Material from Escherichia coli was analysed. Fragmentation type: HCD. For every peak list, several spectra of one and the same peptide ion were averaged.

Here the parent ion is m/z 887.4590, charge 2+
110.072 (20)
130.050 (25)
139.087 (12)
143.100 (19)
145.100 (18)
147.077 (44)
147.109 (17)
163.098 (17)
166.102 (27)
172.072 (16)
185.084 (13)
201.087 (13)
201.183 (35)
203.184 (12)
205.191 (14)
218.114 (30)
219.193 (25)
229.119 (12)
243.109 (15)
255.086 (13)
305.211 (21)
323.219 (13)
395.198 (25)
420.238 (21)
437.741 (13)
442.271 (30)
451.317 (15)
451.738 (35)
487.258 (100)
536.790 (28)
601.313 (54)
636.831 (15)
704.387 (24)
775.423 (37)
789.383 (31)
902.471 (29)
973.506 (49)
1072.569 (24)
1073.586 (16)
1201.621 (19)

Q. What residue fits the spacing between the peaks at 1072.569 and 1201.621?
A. The match is glutamate (E): gap 129.052, residue mass 129.043.

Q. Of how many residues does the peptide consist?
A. A total of 14 residues.

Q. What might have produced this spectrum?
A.
  (+304.21)-HTMDIAVEAGNLAQ: 0.99

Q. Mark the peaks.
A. y1 = 147.077, y2 = 218.114, b1 = 442.271, b4 = 789.383, b5 = 902.471, b6 = 973.506, b7 = 1072.569, b7²⁺ = 536.790, b8 = 1201.621, b8²⁺ = 601.313, b9²⁺ = 636.831, y1-NH3 = 130.050, y2-NH3 = 201.087, GN internal = 172.072, DI internal = 229.119, AGN internal = 243.109, imm H = 110.072, whole tag = 305.211, b7 iso1 = 1073.586

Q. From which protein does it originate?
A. Transcription termination/antitermination protein NusA (nusA, P0AFF6), residues 303 to 316.

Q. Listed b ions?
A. b1, b4, b5, b6, b7, b8 and b9.

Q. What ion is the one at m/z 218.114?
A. m/z 218.114: y2, the last 2 residues (AQ), charge 1+.

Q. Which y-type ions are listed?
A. y1 and y2.